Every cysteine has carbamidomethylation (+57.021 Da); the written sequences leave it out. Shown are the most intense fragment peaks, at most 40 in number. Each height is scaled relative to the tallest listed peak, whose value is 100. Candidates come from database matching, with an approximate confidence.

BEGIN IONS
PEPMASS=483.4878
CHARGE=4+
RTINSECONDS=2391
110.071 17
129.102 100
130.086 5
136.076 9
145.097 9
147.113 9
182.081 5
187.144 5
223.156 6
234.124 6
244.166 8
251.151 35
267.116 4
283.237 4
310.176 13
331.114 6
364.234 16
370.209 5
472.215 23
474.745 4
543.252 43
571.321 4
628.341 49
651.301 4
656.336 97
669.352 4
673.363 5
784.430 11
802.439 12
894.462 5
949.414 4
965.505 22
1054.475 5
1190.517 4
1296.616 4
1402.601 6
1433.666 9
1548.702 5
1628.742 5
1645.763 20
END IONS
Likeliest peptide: LTAPN[+0.9840]HIECPQCHKPK, 95%
Error: +1.6 ppm
Cleavages seen: 8 of 15
Residues whose order the peaks leave open: L1-A3, I7-C9, P10-Q11, C12-K14
Fragment assignments: 147.113 -> y1, 244.166 -> y2, 669.352 -> y5, 894.462 -> y7, 1296.616 -> y10, 1433.666 -> y11, 1548.702 -> y12, 1645.763 -> y13, 129.102 -> y1-H2O, 130.086 -> y1-NH3, 1628.742 -> y13-NH3, 187.144 -> a2, 110.071 -> Imm-H

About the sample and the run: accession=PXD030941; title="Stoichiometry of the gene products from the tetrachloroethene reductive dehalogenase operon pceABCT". Proteins were proteolysed with trypsin. Data were collected on Orbitrap Exploris 480.